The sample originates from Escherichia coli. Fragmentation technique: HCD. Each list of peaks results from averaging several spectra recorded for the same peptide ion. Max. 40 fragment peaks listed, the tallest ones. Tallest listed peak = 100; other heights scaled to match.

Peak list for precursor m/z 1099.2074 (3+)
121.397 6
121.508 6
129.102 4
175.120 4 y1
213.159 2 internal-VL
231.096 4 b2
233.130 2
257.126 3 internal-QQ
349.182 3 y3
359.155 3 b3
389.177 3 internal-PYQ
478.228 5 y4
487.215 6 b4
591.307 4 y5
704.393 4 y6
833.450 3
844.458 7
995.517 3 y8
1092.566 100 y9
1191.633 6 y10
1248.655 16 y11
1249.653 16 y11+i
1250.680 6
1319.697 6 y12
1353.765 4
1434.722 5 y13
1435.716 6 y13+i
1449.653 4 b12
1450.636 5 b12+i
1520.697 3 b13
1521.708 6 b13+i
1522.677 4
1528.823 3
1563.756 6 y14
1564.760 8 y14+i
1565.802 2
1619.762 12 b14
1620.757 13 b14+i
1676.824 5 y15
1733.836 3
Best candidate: TEQQYENATRDIAVLEDAGVPYQLLESSR (confidence 99%)
Mods: none
Elemental formula: C141H223N39O52
Bond coverage: 18 of 28